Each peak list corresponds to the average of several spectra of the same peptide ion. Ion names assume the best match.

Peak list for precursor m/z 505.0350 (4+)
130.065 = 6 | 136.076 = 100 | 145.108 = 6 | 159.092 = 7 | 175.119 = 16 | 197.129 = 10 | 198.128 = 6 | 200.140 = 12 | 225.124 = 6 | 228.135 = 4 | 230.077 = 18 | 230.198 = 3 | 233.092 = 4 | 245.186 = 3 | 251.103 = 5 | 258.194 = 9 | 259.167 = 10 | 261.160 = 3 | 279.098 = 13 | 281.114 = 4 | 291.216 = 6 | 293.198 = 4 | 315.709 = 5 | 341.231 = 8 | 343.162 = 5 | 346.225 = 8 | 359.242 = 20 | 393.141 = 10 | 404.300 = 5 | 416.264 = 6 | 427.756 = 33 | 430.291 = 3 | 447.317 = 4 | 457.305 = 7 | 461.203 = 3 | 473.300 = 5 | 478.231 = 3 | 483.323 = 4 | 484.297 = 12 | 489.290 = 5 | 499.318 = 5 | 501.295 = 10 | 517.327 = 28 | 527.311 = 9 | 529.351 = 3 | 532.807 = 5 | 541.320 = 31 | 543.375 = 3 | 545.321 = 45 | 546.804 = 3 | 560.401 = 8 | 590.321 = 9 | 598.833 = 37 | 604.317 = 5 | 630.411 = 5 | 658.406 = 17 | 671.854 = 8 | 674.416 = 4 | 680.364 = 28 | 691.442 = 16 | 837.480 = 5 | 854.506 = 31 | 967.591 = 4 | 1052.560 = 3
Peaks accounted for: imm Y 136.076, b3 545.321, y8^2+ 598.833, y5^2+ 427.756, y7^2+ 541.320, y5 854.506, y9^2+ 680.364, a3 517.327, b2 359.242, internal DN 230.077, b4 658.406, y1 175.119, y4 691.442, internal YD 279.098, internal NI-28 200.140, y6^2+ 484.297, internal YDN 393.141, y8-17^2+ 590.321, b1 258.194, b3-18 527.311, b2-18 341.231, y4^2+ 346.225, y9-17^2+ 671.854, y3 560.401, imm W 159.092, tag ion 145.108, y5-17 837.480, a4 630.411, internal YD-28 251.103, internal DNI 343.162, y7-17^2+ 532.807, y2 447.317, y4-17 674.416, internal NI 228.135, y6 967.591, y2-17 430.291, a1 230.198, y3-17 543.375
Best match: [+144.1021]-LTWIYDNIYMIK[+144.1021]R
Posterior probability: 0.99
Next best: none in contention
Modified residues: an iTRAQ 4-plex tag on the N-terminus and an iTRAQ 4-plex tag on K12
Chemical formula: C90[13C]6H149N21[15N]2O22S
Theoretical neutral mass: 2016.1110 Da
Bonds covered: 12 of 12
Order not shown by the fragments: none

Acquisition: Species sampled: Plasmodium falciparum. Fragmentation technique: HCD.